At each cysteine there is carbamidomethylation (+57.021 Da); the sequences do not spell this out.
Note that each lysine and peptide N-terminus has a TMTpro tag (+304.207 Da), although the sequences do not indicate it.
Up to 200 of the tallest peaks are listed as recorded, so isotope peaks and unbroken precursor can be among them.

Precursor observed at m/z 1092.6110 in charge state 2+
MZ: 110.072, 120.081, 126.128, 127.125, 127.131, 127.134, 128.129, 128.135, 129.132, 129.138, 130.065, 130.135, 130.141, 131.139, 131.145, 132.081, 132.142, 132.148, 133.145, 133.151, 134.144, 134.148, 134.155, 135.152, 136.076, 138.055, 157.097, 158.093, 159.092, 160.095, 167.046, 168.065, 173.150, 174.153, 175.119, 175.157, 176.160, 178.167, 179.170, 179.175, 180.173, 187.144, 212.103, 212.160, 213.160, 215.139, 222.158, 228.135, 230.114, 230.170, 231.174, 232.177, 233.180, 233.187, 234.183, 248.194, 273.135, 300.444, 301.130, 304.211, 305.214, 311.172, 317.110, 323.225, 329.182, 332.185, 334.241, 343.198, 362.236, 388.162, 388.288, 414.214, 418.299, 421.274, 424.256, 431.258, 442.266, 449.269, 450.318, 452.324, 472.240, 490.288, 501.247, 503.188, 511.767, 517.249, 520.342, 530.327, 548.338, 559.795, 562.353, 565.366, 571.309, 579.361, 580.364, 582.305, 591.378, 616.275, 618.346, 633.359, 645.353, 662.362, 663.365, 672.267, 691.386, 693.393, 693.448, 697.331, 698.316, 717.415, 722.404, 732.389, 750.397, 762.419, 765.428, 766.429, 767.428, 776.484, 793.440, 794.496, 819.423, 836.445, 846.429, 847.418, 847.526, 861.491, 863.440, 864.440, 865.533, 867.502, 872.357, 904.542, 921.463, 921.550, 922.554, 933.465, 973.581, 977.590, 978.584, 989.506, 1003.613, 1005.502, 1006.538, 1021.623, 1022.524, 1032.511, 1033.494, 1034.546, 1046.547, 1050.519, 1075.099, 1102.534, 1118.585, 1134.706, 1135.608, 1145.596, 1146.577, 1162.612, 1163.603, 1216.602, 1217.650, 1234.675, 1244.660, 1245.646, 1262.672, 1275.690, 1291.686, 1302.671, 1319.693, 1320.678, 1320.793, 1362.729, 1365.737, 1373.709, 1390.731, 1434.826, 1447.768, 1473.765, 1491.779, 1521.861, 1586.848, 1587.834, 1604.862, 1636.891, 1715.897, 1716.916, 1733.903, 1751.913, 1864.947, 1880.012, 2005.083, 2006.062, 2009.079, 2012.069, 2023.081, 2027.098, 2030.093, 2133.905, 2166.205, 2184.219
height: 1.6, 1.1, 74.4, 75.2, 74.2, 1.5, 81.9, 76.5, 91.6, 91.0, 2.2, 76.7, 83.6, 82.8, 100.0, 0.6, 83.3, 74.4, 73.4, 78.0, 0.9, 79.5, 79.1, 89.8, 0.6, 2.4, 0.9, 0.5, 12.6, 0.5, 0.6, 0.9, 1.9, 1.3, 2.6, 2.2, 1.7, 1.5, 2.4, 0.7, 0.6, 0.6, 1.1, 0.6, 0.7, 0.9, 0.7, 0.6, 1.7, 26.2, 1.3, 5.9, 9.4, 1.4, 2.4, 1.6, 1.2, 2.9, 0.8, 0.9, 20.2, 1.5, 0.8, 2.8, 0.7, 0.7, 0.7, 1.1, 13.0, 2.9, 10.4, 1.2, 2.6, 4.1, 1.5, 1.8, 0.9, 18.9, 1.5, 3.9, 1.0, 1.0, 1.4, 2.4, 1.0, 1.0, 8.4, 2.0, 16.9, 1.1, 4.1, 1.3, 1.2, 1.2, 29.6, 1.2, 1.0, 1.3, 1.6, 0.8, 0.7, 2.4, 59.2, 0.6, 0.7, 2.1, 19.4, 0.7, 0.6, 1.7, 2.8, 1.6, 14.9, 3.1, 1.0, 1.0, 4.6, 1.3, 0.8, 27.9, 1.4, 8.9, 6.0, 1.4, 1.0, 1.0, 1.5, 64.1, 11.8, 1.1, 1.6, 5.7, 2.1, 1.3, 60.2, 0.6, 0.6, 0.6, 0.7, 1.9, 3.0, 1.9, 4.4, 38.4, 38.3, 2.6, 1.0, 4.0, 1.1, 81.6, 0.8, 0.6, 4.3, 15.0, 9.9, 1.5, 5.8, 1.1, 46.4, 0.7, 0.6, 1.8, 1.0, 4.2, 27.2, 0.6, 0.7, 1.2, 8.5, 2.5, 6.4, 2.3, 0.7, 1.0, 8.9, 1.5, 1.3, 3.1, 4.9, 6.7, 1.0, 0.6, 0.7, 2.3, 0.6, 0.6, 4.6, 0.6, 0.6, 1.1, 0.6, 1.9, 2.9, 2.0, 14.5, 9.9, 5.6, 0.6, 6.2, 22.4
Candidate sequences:
#1 GSVDSNWIVGATLEK [99%]
Modified residues: only the fixed ones | Molecular formula: C85[13C]14H160N20[15N]4O30 | Theoretical neutral mass: 2183.2083 Da | Error: -0.4 ppm | Intensity explained: 91% | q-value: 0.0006 | Protein: Mitochondrial import receptor subunit TOM40 homolog (TOMM40, O96008) | Taxon: Homo sapiens | Neutral mass: 2183.207 Da | Residues whose order the peaks leave open: none
Assignments:
  580.364 y2
  693.448 y3
  794.496 y4
  865.533 y5
  922.554 y6
  1021.623 y7
  1134.706 y8
  1320.793 y9
  1434.826 y10
  1521.861 y11
  1636.891 y12
  362.236 b1
  449.269 b2
  548.338 b3
  663.365 b4
  750.397 b5
  864.440 b6
  1050.519 b7
  1163.603 b8
  1262.672 b9
  1319.693 b10
  1390.731 b11
  1491.779 b12
  1604.862 b13
  1733.903 b14
  562.353 y2-H2O
  776.484 y4-H2O
  847.526 y5-H2O
  904.542 y6-H2O
  1003.613 y7-H2O
  431.258 b2-H2O
  530.327 b3-H2O
  645.353 b4-H2O
  732.389 b5-H2O
  846.429 b6-H2O
  847.418 b6-NH3
  1032.511 b7-H2O
  1033.494 b7-NH3
  1145.596 b8-H2O
  1146.577 b8-NH3
  1244.660 b9-H2O
  1245.646 b9-NH3
  1302.671 b10-NH3
  1373.709 b11-NH3
  1473.765 b12-H2O
  1586.848 b13-H2O
  1715.897 b14-H2O
  334.241 a1
  421.274 a2
  520.342 a3
  722.404 a5
  836.445 a6
  1022.524 a7
  1135.608 a8
  1234.675 a9
  1362.729 a11
  2184.219 prec
  157.097 internal VG
  187.144 internal TL-CO
  212.103 internal GAT-H2O
  213.160 internal IV
  215.139 internal TL
  228.135 internal VGA
  230.114 internal GAT
  273.135 internal NW-CO
  301.130 internal NW
  317.110 internal DSN
  329.182 internal VGAT
  343.198 internal GATL
  388.162 internal SNW
  414.214 internal NWI
  501.247 internal SNWI
  503.188 internal DSNW
  159.092 W immonium
  305.214 tag ion
  126.128 tag reporter
  127.125 tag reporter
  127.131 tag reporter
  127.134 tag reporter
  128.129 tag reporter
  128.135 tag reporter
  129.132 tag reporter
  129.138 tag reporter
  130.135 tag reporter
  130.141 tag reporter
  131.139 tag reporter
  131.145 tag reporter
  132.142 tag reporter
  132.148 tag reporter
  133.145 tag reporter
  133.151 tag reporter
  134.144 tag reporter
  134.148 tag reporter
  134.155 tag reporter
  135.152 tag reporter
  160.095 W immonium isotope

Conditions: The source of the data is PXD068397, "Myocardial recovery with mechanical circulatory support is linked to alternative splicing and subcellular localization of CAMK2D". Organism: Homo sapiens. The study seeks molecular signatures of myocardial recovery (reverse remodeling) after left ventricular assist device support in heart failure. Paired pre- and post-LVAD myocardial samples from responders and non-responders, plus non-failing control hearts, were profiled by RNA-seq and TMT proteomics and phosphoproteomics, with follow-up in rodent cardiomyocytes and engineered heart tissues. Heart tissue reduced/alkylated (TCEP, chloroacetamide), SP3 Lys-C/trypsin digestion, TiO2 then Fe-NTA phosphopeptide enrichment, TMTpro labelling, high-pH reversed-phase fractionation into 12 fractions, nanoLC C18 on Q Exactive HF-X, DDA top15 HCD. The proteins underwent trypsin digestion. The spectra were recorded on Q Exactive HF-X. Fragment m/z values are singly charged equivalents where a charge could be assigned, and as recorded otherwise.